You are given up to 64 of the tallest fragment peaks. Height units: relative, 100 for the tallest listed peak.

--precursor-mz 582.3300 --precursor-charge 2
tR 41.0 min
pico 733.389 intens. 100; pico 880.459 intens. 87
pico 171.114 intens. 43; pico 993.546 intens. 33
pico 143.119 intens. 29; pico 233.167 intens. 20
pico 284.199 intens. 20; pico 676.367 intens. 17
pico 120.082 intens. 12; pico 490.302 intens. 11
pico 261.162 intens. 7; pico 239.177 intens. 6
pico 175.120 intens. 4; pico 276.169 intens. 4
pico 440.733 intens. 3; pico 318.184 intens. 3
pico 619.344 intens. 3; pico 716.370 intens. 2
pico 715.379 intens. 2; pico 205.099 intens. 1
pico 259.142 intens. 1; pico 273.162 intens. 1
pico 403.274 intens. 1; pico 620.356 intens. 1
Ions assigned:
y1 175.120
y2 276.169
y4 490.302
y5 619.344
y6 676.367
y7 733.389
y8 880.459
y8 2+ 440.733
y9 993.546
b2 171.114
b3 284.199
y2-NH3 259.142
y7-H2O 715.379
a2 143.119
int FG 205.099
int LF-CO 233.167
int LF 261.162
int LFG 318.184
F immonium 120.082
Possible identities:
- AVLFGGETLTR (confidence 0.99)
Mods: none
Theoretical neutral mass: 1162.6346 Da
Precursor mass error: +9.3 ppm
Matched intensity: 97%
From protein: Kelch domain-containing protein 9 (KLHDC9, Q8NEP7)
Protein positions: 271-281
Precursor neutral mass: 1162.645 Da
Residues the ladder does not order: A1-V2, T8-L9

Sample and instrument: The sample was obtained from Homo sapiens. Which fragmentation method? HCD.